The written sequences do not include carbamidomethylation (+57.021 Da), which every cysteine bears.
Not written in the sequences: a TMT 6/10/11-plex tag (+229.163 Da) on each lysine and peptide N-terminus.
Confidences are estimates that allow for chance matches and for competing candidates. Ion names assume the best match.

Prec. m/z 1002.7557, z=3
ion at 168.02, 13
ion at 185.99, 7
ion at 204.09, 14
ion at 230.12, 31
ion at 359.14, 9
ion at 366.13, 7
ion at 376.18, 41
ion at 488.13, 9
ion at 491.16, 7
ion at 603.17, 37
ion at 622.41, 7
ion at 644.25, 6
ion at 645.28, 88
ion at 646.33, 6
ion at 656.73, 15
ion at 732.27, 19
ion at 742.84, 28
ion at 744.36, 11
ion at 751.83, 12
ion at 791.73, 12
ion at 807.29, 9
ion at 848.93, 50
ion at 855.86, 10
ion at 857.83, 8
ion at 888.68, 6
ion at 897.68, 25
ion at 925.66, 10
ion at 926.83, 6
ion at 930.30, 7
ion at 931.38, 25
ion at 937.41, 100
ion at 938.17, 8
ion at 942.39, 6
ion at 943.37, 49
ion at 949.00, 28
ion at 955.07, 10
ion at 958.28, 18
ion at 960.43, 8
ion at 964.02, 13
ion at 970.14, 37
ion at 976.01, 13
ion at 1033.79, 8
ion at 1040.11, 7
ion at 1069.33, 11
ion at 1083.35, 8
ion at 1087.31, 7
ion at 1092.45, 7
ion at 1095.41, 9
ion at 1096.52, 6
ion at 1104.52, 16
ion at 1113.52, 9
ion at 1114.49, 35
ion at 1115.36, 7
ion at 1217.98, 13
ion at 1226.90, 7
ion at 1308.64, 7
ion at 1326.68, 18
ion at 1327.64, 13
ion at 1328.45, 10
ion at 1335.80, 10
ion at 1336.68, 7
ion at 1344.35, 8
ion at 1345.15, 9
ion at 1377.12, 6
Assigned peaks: 359.14 [b1] | 376.18 [y1] | 488.13 [b2] | 491.16 [y2] | 603.17 [b3] | 622.41 [b8(2+)] | 645.28 [y4] | 646.33 [y4+i] | 656.73 [b9-H3PO4(2+)] | 732.27 [b4] | 742.84 [b11-H3PO4(2+)] | 744.36 [y5] | 791.73 [b11(2+)] | 807.29 [b12-H3PO4(2+)] | 897.68 [b13-H3PO4(2+)] | 930.30 [a6] | 942.39 [y7-H2O] | 943.37 [y7-NH3] | 958.28 [b6] | 970.14 [precursor-H3PO4(3+)] | 976.01 [y16-H3PO4(2+)] | 1069.33 [b7-H2O] | 1083.35 [b17-H3PO4(2+)] | 1087.31 [b7] | 1114.49 [y9] | 1115.36 [y9+i] | 1326.68 [y11-H3PO4] | 1327.64 [y11-H3PO4+i]
Assignment: EEDEPEERS(+79.97)GDET(+79.97)PGSEVPGDK
Estimated probability: 0.95
Formula: C111[13C]8H188N28[15N]2O56P2
Theoretical neutral mass: 3005.2470 Da
Mass error: -0.6 ppm
Backbone bonds with an ion: 13 of 21
Species: Homo sapiens
Order not fixed by the main ion series: P5-E6, S9-D11, E12-T13, P14-E17, P19-G20

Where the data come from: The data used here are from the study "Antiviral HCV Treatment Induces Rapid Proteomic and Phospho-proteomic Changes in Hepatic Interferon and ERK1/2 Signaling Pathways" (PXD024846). The sample originates from Homo sapiens. Sample details: material: liver biopsy; clinical group: chronic hepatitis C virus infection; treatment: before and after direct-acting antiviral therapy mixed in TMT plex. Instrument for these spectra: Orbitrap Fusion. Fragment masses are of low resolution, good to about 0.5 m/z.